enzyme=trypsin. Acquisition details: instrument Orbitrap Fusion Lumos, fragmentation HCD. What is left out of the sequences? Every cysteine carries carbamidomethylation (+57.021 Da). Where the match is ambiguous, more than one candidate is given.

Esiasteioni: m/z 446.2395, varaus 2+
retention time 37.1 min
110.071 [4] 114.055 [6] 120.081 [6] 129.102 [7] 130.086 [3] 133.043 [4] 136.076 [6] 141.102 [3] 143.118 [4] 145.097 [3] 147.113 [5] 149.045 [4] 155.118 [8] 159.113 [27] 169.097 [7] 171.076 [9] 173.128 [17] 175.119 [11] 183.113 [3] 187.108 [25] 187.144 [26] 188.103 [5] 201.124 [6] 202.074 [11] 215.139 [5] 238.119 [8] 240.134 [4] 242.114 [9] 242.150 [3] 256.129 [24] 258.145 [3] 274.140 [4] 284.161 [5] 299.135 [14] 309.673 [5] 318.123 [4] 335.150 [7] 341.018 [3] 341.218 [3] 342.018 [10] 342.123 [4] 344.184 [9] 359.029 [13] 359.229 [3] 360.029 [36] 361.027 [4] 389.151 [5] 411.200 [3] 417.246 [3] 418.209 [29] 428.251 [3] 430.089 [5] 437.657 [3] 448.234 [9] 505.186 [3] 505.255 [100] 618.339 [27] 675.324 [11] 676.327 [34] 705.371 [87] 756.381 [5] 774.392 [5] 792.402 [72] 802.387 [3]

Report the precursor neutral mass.
The expression (m/z − 1.00728) × 2 evaluates to 890.464 Da.

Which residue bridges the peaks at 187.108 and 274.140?
Spacing 87.032 -> serine (S), residue mass 87.032.

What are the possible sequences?
VSSIGLCR
Probability correct: 99%

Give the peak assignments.
133.043 imm C(cam); 159.113 a2; 169.097 b2-18; 173.128 int SI-28; 175.119 y1; 183.113 int SI-18; 187.108 b2; 201.124 int SI; 240.134 int SIG-18; 256.129 b3-18; 258.145 int SIG; 274.140 b3; 309.673 y5(2+); 318.123 y2-17; 335.150 y2; 344.184 y6-18(2+); 448.234 y3; 505.255 y4; 618.339 y5; 705.371 y6; 774.392 y7-18; 792.402 y7

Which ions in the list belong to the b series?
b2 and b3.

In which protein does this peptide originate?
Nephronectin (NPNT, Q6UXI9), residues 30 to 37.

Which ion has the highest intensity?
m/z 505.255 represents y4, namely the last 4 residues (GLCR), charge 1+.

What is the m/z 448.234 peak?
That peak, m/z 448.234, is y3: the last 3 residues (LCR), charge 1+.